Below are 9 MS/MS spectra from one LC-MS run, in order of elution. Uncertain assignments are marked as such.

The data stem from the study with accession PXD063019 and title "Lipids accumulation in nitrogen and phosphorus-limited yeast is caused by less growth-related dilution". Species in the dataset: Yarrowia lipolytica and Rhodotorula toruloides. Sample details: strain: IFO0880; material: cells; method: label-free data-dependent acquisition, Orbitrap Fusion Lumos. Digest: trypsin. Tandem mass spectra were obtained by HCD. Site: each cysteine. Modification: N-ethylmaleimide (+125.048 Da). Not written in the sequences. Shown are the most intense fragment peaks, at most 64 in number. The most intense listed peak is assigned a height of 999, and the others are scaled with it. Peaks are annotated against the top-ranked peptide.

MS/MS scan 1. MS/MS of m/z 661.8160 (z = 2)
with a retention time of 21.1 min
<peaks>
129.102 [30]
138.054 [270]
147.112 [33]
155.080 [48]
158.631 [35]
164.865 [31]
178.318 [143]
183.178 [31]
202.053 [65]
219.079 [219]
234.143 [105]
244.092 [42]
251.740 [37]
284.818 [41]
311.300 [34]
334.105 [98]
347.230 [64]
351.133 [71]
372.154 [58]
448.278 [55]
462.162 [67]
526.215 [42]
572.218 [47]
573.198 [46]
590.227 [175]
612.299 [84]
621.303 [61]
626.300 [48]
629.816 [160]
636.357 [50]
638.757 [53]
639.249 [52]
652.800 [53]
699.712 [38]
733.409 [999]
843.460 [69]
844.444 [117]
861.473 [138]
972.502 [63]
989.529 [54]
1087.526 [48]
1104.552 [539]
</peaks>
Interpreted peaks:
147.112  y1
234.143  y2
347.230  y3
448.278  y4
636.357  y6
733.409  y7
861.473  y8
989.529  y9
1104.552  y10
626.300  y11²⁺
219.079  b2
334.105  b3
462.162  b4
590.227  b5
129.102  y1-H2O
843.460  y8-H2O
844.444  y8-NH3
972.502  y9-NH3
1087.526  y10-NH3
155.080  b2-CH4SO
572.218  b5-H2O
573.198  b5-NH3
629.816  precursor-CH4SO²⁺
652.800  precursor-H2O²⁺
244.092  int(DQ)
372.154  int(DQQ)
Proposed peptides:
  AM(+15.99)DQQPSTTLSK | near certain, 99%
Modified residues: oxidation on M2

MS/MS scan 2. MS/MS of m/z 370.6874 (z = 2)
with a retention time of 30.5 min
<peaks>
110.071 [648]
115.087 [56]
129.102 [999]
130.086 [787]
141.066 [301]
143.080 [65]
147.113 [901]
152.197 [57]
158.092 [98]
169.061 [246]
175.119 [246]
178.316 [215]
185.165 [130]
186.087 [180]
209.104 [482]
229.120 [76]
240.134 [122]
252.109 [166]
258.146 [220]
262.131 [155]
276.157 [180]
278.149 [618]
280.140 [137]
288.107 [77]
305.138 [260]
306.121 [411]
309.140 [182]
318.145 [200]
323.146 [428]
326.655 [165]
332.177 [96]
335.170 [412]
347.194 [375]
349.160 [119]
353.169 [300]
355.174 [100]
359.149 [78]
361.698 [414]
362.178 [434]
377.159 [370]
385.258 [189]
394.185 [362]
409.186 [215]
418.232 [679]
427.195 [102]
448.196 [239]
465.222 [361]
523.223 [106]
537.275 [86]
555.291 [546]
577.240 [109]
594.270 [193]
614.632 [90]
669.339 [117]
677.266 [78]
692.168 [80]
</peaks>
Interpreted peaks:
147.113  y1
276.157  y2
347.194  y3
418.232  y4
555.291  y5
278.149  y5²⁺
669.339  y6
335.170  y6²⁺
186.087  b2
323.146  b3
394.185  b4
465.222  b5
594.270  b6
129.102  y1-H2O
130.086  y1-NH3
258.146  y2-H2O
537.275  y5-H2O
326.655  y6-NH3²⁺
169.061  b2-NH3
305.138  b3-H2O
306.121  b3-NH3
377.159  b4-NH3
448.196  b5-NH3
577.240  b6-NH3
158.092  a2
362.178  precursor-NH3²⁺
115.087  int(AA-CO)
143.080  int(AA)
209.104  int(HA)
252.109  int(NH)
280.140  int(HAA)
409.186  int(HAAE)
110.071  Imm-H
Proposed peptides:
  ANHAAEK | near certain, 99%
Modified residues: none

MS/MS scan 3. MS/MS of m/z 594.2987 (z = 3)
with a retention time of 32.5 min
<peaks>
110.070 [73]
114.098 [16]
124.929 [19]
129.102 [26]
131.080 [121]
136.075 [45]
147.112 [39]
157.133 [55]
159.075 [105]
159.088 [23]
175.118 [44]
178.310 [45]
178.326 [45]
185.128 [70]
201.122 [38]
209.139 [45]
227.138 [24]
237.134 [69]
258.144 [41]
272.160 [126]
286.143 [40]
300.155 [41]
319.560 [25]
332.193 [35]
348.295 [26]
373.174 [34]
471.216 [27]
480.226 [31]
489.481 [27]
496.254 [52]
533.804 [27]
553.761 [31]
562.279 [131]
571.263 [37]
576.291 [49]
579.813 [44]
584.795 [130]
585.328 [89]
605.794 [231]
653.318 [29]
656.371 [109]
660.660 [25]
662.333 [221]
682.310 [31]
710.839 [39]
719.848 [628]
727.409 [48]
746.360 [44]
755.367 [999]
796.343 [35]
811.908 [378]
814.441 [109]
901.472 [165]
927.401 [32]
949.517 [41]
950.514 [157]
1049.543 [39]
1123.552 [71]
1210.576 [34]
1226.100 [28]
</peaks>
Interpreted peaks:
147.112  y1
1123.552  y9
562.279  y9²⁺
1210.576  y10
605.794  y10²⁺
662.333  y11²⁺
719.848  y12²⁺
755.367  y13²⁺
811.908  y14²⁺
159.075  b2
272.160  b3
129.102  y1-H2O
258.144  y2-H2O
553.761  y9-NH3²⁺
710.839  y12-H2O²⁺
746.360  y13-H2O²⁺
131.080  a2
157.133  int(AL-CO)
185.128  int(AL)
201.122  int(LS)
300.155  int(LAD)
110.070  Imm-H
Proposed peptides:
  SALADLSPAEREQHEK | very likely, 90%
Modified residues: none

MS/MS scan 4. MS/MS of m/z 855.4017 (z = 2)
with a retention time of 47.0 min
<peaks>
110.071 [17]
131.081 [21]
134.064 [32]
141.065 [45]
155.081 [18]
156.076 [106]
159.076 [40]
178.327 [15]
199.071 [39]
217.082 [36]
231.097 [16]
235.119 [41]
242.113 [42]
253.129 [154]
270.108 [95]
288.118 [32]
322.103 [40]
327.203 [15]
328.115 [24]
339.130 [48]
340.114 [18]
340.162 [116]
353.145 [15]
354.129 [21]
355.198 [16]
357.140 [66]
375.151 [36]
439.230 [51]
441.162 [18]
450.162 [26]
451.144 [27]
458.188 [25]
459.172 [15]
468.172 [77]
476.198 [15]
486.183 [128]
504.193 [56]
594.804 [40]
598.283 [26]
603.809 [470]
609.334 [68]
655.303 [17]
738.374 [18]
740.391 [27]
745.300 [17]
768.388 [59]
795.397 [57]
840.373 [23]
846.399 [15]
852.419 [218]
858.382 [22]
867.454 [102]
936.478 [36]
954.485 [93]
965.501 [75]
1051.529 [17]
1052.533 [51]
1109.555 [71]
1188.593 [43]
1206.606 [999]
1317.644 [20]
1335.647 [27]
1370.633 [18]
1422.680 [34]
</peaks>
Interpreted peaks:
156.076  y1
253.129  y2
340.162  y3
439.230  y4
609.334  y6
738.374  y7
795.397  y8
852.419  y9
965.501  y10
1052.533  y11
1109.555  y12
1206.606  y13
603.809  y13²⁺
1335.647  y14
1422.680  y15
159.076  b2
288.118  b3
375.151  b4
504.193  b5
745.300  b8
858.382  b9
1370.633  b15
235.119  y2-H2O
1188.593  y13-H2O
594.804  y13-H2O²⁺
1317.644  y14-H2O
141.065  b2-H2O
270.108  b3-H2O
357.140  b4-H2O
486.183  b5-H2O
840.373  b9-H2O
131.081  a2
476.198  a5
846.399  precursor-H2O²⁺
155.081  int(PG)
199.071  int(ES-H2O)
217.082  int(ES)
231.097  int(TE)
242.113  int(PGS)
355.198  int(PGSL)
110.071  Imm-H
Proposed peptides:
  GTESEPGSLGGEGIVSPH | near certain, 99%
Modified residues: none

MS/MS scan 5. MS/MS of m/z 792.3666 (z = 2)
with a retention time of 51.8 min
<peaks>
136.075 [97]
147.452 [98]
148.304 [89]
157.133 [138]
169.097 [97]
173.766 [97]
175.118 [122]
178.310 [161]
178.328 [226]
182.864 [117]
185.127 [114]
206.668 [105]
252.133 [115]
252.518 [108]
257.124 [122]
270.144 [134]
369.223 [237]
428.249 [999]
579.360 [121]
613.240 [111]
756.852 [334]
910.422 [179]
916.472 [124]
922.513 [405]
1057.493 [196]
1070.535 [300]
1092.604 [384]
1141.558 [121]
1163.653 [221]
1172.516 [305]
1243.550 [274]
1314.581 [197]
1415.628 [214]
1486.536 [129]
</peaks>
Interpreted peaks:
175.118  y1
910.422  y6
1057.493  y7
1172.516  y8
1243.550  y9
1314.581  y10
1415.628  y11
756.852  y12²⁺
169.097  b2
270.144  b3
252.133  b3-H2O
Proposed peptides:
  APTAADFHQECIR | near certain, 99%
Modified residues: only the fixed ones

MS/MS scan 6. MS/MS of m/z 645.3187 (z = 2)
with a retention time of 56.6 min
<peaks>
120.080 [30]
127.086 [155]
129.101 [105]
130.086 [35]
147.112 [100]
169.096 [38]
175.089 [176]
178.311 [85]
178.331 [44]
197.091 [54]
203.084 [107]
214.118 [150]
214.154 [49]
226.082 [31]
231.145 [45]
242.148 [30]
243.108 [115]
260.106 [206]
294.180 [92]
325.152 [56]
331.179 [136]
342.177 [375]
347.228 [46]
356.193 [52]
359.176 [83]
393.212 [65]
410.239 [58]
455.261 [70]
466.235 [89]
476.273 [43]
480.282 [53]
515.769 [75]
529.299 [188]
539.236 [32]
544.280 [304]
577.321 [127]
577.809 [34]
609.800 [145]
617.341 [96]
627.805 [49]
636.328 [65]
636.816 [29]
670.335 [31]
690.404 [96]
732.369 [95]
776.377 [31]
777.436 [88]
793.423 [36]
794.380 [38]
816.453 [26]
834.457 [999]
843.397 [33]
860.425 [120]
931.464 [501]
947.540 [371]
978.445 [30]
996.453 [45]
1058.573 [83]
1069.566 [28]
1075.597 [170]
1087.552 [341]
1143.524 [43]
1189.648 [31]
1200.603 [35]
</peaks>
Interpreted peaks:
147.112  y1
294.180  y2
480.282  y4
617.341  y5
732.369  y6
860.425  y7
931.464  y8
466.235  y8²⁺
515.769  y9²⁺
1087.552  y10
544.280  y10²⁺
609.800  y11²⁺
203.084  b2
260.106  b3
359.176  b4
996.453  b10
1143.524  b11
129.101  y1-H2O
130.086  y1-NH3
843.397  y7-NH3
978.445  b10-H2O
175.089  a2
331.179  a4
356.193  int(GVAQ)
120.080  Imm-F
Proposed peptides:
  AMGVAQDHSVFK | near certain, 99%
Modified residues: none

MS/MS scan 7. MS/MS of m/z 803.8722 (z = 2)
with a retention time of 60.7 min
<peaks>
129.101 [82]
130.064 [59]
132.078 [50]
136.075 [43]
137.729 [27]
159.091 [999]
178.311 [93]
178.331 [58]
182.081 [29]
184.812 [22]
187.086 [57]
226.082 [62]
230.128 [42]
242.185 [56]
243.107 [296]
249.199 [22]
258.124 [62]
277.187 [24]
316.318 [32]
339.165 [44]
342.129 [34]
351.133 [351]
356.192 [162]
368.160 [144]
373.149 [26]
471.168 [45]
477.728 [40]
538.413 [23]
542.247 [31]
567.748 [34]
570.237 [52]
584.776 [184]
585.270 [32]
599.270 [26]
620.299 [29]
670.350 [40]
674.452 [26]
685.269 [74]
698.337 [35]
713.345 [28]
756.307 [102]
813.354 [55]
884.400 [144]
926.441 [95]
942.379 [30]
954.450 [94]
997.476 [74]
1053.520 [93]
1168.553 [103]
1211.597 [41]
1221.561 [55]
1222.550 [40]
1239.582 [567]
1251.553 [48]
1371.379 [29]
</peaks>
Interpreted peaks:
182.081  y1
368.160  y2
1251.553  y10
243.107  b2
356.192  b3
954.450  b8
477.728  b8²⁺
1053.520  b9
1168.553  b10
584.776  b10²⁺
1239.582  b11
620.299  b11²⁺
226.082  b2-NH3
339.165  b3-NH3
1221.561  b11-H2O
1222.550  b11-NH3
230.128  int(AW-CO)
242.185  int(LK)
258.124  int(AW)
342.129  int(PED)
373.149  int(DAW)
471.168  int(PEDE)
570.237  int(PEDEV)
685.269  int(PEDEVD)
136.075  Imm-Y
159.091  Imm-W
Proposed peptides:
  NQLKPEDEVDAWY | near certain, 99%
Modified residues: none

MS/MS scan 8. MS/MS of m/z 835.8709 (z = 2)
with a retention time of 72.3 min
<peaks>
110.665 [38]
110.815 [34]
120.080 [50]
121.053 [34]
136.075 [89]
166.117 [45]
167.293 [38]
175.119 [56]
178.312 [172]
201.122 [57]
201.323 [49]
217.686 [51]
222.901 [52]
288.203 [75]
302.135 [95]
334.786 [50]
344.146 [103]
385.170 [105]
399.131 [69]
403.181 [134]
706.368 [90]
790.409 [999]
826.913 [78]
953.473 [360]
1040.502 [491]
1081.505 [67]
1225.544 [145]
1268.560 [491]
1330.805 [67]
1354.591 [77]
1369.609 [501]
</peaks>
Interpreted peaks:
175.119  y1
288.203  y2
790.409  y6
953.473  y7
1040.502  y8
1268.560  y9
1369.609  y10
302.135  b3
403.181  b4
385.170  b4-H2O
201.122  int(VT)
120.080  Imm-F
136.075  Imm-Y
Proposed peptides:
  SDVTCSYPFEELR | near certain, 99%
Modified residues: only the fixed ones

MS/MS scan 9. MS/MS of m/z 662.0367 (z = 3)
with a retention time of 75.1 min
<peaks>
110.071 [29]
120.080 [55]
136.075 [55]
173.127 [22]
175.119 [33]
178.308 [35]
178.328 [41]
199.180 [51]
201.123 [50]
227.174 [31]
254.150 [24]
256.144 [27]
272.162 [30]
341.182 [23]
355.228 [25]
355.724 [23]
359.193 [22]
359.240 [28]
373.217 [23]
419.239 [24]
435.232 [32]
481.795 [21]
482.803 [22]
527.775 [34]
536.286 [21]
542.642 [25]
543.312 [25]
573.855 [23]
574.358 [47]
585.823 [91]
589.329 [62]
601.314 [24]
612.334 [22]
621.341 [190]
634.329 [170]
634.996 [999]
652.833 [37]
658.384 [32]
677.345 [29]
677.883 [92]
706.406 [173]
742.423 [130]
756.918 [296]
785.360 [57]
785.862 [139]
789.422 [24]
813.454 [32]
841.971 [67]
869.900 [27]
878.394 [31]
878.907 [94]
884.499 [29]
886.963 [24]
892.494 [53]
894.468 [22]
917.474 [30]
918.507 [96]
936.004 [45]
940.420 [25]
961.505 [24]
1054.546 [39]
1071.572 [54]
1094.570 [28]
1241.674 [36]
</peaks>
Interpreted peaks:
175.119  y1
359.240  y3
918.507  y8
1071.572  y9
536.286  y9²⁺
585.823  y10²⁺
1241.674  y11
621.341  y11²⁺
677.883  y12²⁺
756.918  y14²⁺
813.454  y15²⁺
841.971  y16²⁺
892.494  y17²⁺
936.004  y18²⁺
201.123  b2
359.193  b4
1054.546  y9-NH3
527.775  y9-NH3²⁺
341.182  b4-H2O
612.334  b7-H2O
173.127  a2
254.150  int(TGI-H2O)
272.162  int(TGI)
419.239  int(PLHA)
110.071  Imm-H
Proposed peptides:
  LSTGITGLAVH(+15.99)PDPLHALR | likely, 65%
  LSTGITGLAVHPDPLH(+15.99)ALR | long shot, 5%